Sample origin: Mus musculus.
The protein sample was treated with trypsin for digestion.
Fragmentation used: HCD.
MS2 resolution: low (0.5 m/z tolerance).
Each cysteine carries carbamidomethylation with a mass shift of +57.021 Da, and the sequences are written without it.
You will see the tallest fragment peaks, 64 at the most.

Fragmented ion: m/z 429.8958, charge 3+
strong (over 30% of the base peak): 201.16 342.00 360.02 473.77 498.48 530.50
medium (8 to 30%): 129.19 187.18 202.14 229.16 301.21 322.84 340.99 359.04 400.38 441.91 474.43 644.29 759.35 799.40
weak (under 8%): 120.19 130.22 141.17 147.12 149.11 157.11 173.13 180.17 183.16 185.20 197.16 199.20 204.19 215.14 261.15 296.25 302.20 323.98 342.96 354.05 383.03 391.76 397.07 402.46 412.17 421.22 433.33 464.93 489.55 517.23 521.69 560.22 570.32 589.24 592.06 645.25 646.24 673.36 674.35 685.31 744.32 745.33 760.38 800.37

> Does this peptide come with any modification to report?
Yes - oxidation on M4.

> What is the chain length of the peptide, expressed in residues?
Its length is 11 residues.

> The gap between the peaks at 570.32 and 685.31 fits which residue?
With a residue mass of 115.03, aspartate (D) matches the gap of 114.99.

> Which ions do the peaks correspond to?
147.12 y1
204.19 y2
301.21 y3
570.32 y5
685.31 y6
799.40 y7
400.38 y7^2
473.77 y8^2
530.50 y9^2
229.16 b2
360.02 b6^2
129.19 y1-H2O
187.18 y2-NH3
201.16 a2
800.37 y7 iso1

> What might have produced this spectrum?
DLLM(+15.99)NDRLPGK, probability 0.90

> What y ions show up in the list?
y1, y2, y3, y5, y6, y7, y8 and y9.

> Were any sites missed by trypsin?
Count: 1. Location: after R7.